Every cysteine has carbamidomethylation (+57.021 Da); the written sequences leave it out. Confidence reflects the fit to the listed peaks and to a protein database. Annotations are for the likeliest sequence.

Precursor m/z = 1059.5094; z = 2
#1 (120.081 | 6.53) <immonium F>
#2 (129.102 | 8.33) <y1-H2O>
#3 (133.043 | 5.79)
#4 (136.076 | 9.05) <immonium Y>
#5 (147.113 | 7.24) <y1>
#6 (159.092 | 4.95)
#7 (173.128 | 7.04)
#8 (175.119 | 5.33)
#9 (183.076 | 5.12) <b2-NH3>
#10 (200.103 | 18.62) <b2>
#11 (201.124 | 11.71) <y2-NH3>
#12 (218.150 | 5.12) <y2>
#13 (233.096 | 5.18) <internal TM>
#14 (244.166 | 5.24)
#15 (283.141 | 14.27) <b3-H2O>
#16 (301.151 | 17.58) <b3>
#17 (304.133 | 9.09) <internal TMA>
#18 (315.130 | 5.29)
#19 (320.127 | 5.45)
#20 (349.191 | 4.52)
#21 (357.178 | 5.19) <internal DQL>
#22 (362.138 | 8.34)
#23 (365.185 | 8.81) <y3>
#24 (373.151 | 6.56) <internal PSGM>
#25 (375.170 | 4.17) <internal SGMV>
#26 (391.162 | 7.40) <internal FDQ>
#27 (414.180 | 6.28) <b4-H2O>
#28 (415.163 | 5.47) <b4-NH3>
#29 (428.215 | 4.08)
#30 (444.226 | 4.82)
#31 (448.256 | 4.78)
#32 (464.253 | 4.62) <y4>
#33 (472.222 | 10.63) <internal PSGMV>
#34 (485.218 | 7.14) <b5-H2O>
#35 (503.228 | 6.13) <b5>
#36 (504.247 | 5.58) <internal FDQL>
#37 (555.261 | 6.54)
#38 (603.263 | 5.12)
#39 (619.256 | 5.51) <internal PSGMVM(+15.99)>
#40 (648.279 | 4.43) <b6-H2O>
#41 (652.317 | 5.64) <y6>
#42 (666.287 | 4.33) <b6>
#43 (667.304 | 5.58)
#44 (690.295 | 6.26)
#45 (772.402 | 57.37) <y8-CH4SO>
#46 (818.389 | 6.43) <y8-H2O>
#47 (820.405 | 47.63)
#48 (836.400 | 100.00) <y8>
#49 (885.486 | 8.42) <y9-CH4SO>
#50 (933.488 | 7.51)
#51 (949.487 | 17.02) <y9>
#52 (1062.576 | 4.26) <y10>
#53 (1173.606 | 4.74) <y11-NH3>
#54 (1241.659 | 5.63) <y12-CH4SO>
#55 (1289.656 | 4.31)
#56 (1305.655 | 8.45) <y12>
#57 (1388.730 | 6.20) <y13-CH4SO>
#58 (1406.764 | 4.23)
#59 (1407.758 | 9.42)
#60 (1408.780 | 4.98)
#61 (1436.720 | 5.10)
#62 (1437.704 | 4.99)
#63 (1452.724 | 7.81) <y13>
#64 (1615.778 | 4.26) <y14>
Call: AQTMAYFDQLIPSGMVM(+15.99)AK (low, 60%) / AQTMAYFDQLIPSGM(+15.99)VMAK (very low, 35%)
From protein: 2-hydroxyacyl-CoA dehydratase (GQ588_12615, A0A857DJ96) | Position in protein: 3-21 | Species: Dehalobacter restrictus | Observed mass: 2117.004 Da

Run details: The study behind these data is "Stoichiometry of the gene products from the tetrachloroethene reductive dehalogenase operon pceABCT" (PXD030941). organism=Dehalobacter restrictus. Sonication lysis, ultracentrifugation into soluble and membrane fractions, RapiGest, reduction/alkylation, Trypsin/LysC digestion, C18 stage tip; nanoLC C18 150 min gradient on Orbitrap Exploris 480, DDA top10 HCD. The protease here was trypsin. Setup: Orbitrap Exploris 480, HCD.